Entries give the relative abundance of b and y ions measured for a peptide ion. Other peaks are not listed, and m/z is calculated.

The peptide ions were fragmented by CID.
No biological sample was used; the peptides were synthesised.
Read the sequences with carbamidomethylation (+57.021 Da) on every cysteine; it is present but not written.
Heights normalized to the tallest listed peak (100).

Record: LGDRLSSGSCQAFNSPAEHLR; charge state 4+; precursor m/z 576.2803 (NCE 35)
175.119 4 y1
213.135 2 y3++
286.140 2 b3
288.203 6 y2
313.174 4 y5++
357.517 2 y9+++
361.701 28 y6++
381.196 2 y10+++
393.709 4 b8++
405.217 22 y7++
423.883 6 y11+++
425.262 9 y3
437.225 19 b9++
442.241 7 b4
462.238 44 y8++
477.226 50 y12+++
506.237 22 y13+++
517.240 20 b10++
525.244 6 y14+++
535.773 100 y9++
554.305 48 y4
555.325 24 b5
571.291 11 y10++
581.269 2 b11++
616.788 43 b12++
620.960 4 y17+++
625.342 6 y5
635.320 87 y11++
642.357 20 b6
672.306 7 b19+++
690.322 9 b13++
710.001 4 b20+++
711.336 28 y19+++
715.336 59 y12++
722.394 50 y6
729.389 19 b7
730.343 70 y20+++
747.344 6 b14++
758.852 20 y13++
786.410 19 b8
787.362 22 y14++
790.860 6 b15++
809.426 15 y7
830.878 7 y15++
873.442 20 b9
874.394 11 y16++
923.469 7 y8
1033.473 4 b10

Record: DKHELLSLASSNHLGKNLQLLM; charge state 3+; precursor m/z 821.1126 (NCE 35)
244.129 2 b2
263.142 2 y2
381.188 4 b3
468.761 2 b8++
504.285 8 y4
510.231 6 b4
547.796 4 b10++
583.839 4 y10++
623.315 10 b5
640.861 2 y11++
648.333 4 b12++
684.377 16 y12++
716.863 14 b13++
727.893 86 y13++
731.412 4 y6
736.399 16 b6
763.411 10 y14++
773.405 43 b14++
801.915 20 b15++
859.507 4 y7
863.469 20 y16++
865.963 10 b16++
916.528 22 y8
920.011 20 y17++
922.984 18 b17++
936.515 8 b8
976.554 27 y18++
979.526 33 b18++
1007.552 10 b9
1029.613 10 y9
1041.075 37 y19++
1043.556 51 b19++
1094.584 4 b10
1100.098 43 b20++
1109.604 100 y20++
1156.640 10 b21++
1166.671 2 y10
1295.659 2 b12

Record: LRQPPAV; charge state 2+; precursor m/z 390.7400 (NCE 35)
118.086 12 y1
248.156 11 b4++
270.192 22 b2
286.176 17 y3
296.682 28 b5++
332.200 92 b6++
334.198 5 y6++
383.229 36 y4
398.251 28 b3
495.304 16 b4
511.287 12 y5
663.394 100 b6
667.389 2 y6

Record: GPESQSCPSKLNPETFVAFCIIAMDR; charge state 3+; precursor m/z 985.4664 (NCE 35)
290.146 2 y2
371.156 1 b4
421.186 13 y3
492.223 31 y4
499.215 2 b5
513.249 1 y8++
586.247 3 b6
605.308 21 y5
643.296 6 b12++
671.836 2 y11++
691.822 2 b13++
718.392 16 y6
722.360 1 y12++
746.277 6 b7
756.343 9 b14++
786.881 2 y13++
806.867 7 b15++
835.407 30 y14++
843.330 2 b8
878.422 42 y7
880.401 31 b16++
892.429 4 y15++
930.362 62 b9
948.971 8 y16++
965.454 50 b18++
1013.018 2 y17++
1025.491 79 y8
1038.988 22 b19++
1056.534 3 y18++
1058.457 7 b10
1096.528 100 y9
1105.061 20 y19++
1119.004 13 b20++
1171.541 10 b11
1175.546 18 b21++
1185.076 6 y20++
1195.596 34 y10
1228.592 14 y21++
1232.088 39 b22++
1267.606 26 b23++
1285.584 32 b12
1292.621 2 y22++
1333.127 5 b24++
1336.137 3 y23++
1342.665 17 y11
1390.640 9 b25++
1400.659 1 y24++
1443.712 10 y12
1511.679 2 b14
1572.755 1 y13
1612.727 2 b15
1669.808 6 y14

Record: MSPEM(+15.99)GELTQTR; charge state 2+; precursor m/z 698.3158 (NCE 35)
404.225 1 y3
505.273 4 y4
589.280 100 y10++
618.357 3 y5
632.796 5 y11++
804.421 4 y7
891.359 2 b8
951.456 3 y8
1177.552 2 y10